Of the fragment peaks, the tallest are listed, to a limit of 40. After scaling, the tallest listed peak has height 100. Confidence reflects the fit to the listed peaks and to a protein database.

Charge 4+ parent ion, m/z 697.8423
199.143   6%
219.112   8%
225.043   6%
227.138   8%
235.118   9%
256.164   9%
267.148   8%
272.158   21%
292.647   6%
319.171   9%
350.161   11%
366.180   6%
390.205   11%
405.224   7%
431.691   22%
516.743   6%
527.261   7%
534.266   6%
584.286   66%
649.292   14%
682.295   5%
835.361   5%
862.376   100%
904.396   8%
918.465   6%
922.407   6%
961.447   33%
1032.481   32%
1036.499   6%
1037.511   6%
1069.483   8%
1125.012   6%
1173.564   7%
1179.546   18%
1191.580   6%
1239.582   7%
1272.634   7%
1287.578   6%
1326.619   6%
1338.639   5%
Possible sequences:
- TAVVGIPHGLEDWSFFAVYDGHAGSR - 90%
Modifications: none; Calculated monoisotopic mass: 2787.3405 Da; Precursor mass error: -0.2 ppm; Matched intensity: 80%; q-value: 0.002; Protein match: Protein phosphatase 1B (PPM1B, A0A8C0N3R5); Location: 41-66; Cleavage: one end was not made by the enzyme; Stretches of unproven order: T1-V3, V4-L10, E11-S14, G24-R26
Matched peaks:
y(3)	319.171
y(4)	390.205
y(5)	527.261
y(6)	584.286
y(6)++	292.647
y(7)++	350.161
y(8)	862.376
y(8)++	431.691
y(9)	961.447
y(10)	1032.481
y(10)++	516.743
y(11)	1179.546
y(12)	1326.619
y(16)++	922.407
b(3)	272.158
y(7)-NH3	682.295
int VV	199.143
int FA	219.112
int PH	235.118
int VVG	256.164
int FFA	366.180
int GIPH	405.224
int PHGLE	534.266
int PHGLED	649.292

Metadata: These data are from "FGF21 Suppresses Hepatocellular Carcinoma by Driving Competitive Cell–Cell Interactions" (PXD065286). Derived from Canis lupus familiaris. The sample: strain: MDCK; material: cells; genotype: FLAG-tagged ASK1 stable expression with tetracycline-inducible Scrib shRNA; extract: biotin switch, anti-FLAG immunoprecipitation of ASK1, trypsin digest. Protein cleavage by trypsin. Instrument of acquisition: Q Exactive.